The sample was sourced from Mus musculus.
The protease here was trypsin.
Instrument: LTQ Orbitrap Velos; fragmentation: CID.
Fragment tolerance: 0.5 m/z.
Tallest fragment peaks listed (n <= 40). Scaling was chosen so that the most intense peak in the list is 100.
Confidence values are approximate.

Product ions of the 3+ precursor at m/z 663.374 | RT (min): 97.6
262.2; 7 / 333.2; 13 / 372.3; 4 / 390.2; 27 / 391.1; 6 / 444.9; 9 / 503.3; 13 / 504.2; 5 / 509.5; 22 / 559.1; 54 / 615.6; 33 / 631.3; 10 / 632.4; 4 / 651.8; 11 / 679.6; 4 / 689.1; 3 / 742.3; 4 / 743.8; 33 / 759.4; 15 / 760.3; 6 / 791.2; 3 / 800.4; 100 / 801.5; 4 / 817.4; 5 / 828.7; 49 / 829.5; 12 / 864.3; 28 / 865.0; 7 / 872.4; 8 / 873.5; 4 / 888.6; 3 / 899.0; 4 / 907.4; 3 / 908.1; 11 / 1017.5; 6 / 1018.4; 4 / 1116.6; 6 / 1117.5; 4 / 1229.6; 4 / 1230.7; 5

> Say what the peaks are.
- y2 +SR, 262.2
- y3 +A, 333.2
- y4 +G, 390.2
- y5 +L, 503.3
- y6 +Q, 631.3
- y7 +Q, 759.4
- y8 +L, 872.4
- b6, 817.4
- b7 +A, 888.6
- b7++, 444.9
- b8 +E, 1017.5
- b8++, 509.5
- b9 +V, 1116.6
- b9++, 559.1
- b10 +L, 1229.6
- b10++, 615.6
- b11++ +Q, 679.6
- b12++ +Q, 743.8
- b14++ +LG, 828.7
- b15++ +A, 864.3
- b13++ or b6-NH3, 800.4
- y4 M+1, 391.1
- y5 M+1, 504.2
- y6 M+1, 632.4
- y7 M+1, 760.3
- y8 M+1, 873.5
- b8 M+1, 1018.4
- b9 M+1, 1117.5

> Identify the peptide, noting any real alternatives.
1. [+229.1629]-ASTQSLAEVLQQLGASR (almost certain, 99%)